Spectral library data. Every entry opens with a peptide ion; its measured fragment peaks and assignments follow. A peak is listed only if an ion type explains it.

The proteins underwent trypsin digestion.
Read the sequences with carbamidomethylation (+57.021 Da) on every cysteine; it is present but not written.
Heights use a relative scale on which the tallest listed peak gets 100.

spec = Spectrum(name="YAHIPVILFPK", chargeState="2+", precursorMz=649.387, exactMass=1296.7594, mz_array=[110.071, 120.081, 129.102, 130.087, 136.076, 147.113, 169.134, 197.129, 207.113, 209.104, 223.156, 226.155, 235.107, 244.166, 251.151, 310.212, 322.187, 354.155, 372.167, 391.234, 423.297, 457.257, 485.251, 570.364, 617.405, 813.525, 926.600], intensity_array=[79, 55, 33, 5, 52, 27, 5, 13, 31, 4, 33, 12, 14, 52, 22, 19, 4, 4, 100, 17, 23, 7, 14, 19, 4, 46, 5], ann=["imm(H)", "imm(F)", "y1-H2O", "y1-NH3", "imm(Y)", "y1", "int. PV-CO", "int. PV", "a2", "int. AH", "int. HI-CO", "y2-H2O", "b2", "y2", "int. HI", "int. IPV", "int. AHI", "b3-H2O", "b3", "y3", "int. IPVI", "a4", "b4", "int. PVILF", "y5", "y7", "y8"])
Match confidence: 99%

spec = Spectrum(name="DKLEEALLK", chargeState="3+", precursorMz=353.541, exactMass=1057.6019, mz_array=[74.060, 84.044, 84.081, 86.096, 88.039, 101.108, 102.055, 129.102, 130.086, 147.113, 157.133, 183.075, 185.129, 199.181, 201.086, 215.139, 226.119, 227.175, 242.185, 243.136, 244.130, 260.196, 314.172, 339.203, 357.214, 372.179, 373.281, 444.319, 468.246, 486.255, 555.351, 573.361, 615.293], intensity_array=[2, 32, 48, 100, 8, 4, 35, 43, 23, 41, 6, 1, 5, 7, 1, 2, 8, 1, 2, 2, 5, 23, 1, 6, 6, 1, 10, 10, 2, 5, 2, 1, 2], ann=["y1(2+)", "imm(E-H2O)", "imm(K-NH3)", "imm(L/I)", "a1", "imm(K)", "imm(E)", "y1-H2O", "y1-NH3", "y1", "int. AL-CO", "int. EA-H2O", "int. AL", "int. LL-CO", "int. EA", "int. LE-CO", "b2-H2O", "int. LL", "y2-H2O", "int. LE", "b2", "y2", "int. EAL", "b3-H2O", "b3", "int. LEE", "y3", "y4", "b4-H2O", "b4", "y5-H2O", "y5", "b5"])
Match confidence: 99%

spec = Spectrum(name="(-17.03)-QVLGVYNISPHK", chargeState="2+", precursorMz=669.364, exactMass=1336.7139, mz_array=[110.071, 129.102, 130.087, 136.076, 147.113, 193.097, 235.119, 278.115, 324.193, 381.219, 468.256, 581.344, 695.381, 858.438], intensity_array=[24, 71, 19, 52, 20, 93, 13, 16, 55, 100, 39, 14, 14, 63], ann=["imm(H)", "y1-H2O", "y1-NH3", "imm(Y)", "y1", "b2-H2O", "int. PH", "int. YN", "b3", "b4", "y4", "y5", "y6", "y7"])
Match confidence: 99%

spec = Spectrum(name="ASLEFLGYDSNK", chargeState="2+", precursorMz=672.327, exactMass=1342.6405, mz_array=[102.055, 120.081, 129.102, 130.086, 131.082, 136.076, 141.066, 147.113, 159.077, 173.128, 183.113, 201.123, 215.138, 243.134, 254.149, 261.158, 272.159, 330.166, 348.187, 390.203, 401.201, 463.215, 683.300, 796.390, 925.447, 943.449, 1072.485, 1073.486], intensity_array=[10, 77, 75, 9, 9, 37, 8, 36, 14, 51, 6, 50, 30, 33, 65, 13, 10, 11, 31, 13, 8, 32, 100, 60, 7, 72, 28, 35], ann=["imm(E)", "imm(F)", "y1-H2O", "y1-NH3", "a2", "imm(Y)", "b2-H2O", "y1", "b2", "int. SL-CO", "int. SL-H2O", "int. SL", "int. LE-CO", "int. LE", "b3-H2O", "y2", "b3", "int. SLE", "y3", "int. LEF", "b4", "y4", "y6", "y7", "y8-H2O", "y8", "y9", "y9 isotope"])
Match confidence: 99%

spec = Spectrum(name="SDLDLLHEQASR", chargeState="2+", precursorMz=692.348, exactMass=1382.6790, mz_array=[110.072, 158.093, 175.071, 175.119, 201.123, 203.066, 229.118, 251.151, 262.151, 267.109, 288.157, 298.139, 316.151, 333.185, 342.203, 344.144, 413.169, 431.177, 457.233, 461.246, 516.267, 544.265, 590.289, 657.349, 710.316, 727.348, 794.400, 840.433, 923.449, 953.527, 1068.540], intensity_array=[19, 4, 12, 15, 10, 29, 19, 2, 8, 3, 2, 3, 9, 9, 13, 5, 4, 49, 3, 22, 8, 17, 44, 3, 3, 100, 4, 56, 3, 16, 17], ann=["imm(H)", "y1-NH3", "a2", "y1", "int. DL-CO", "b2", "int. DL", "int. LH", "y2", "int. HE", "a3", "b3-H2O", "b3", "y3", "int. LDL", "int. DLD", "b4-H2O", "b4", "int. DLDL", "y4", "a5", "b5", "y5", "b6", "y6-NH3", "y6", "b7", "y7", "b8", "y8", "y9"])
Match confidence: 99%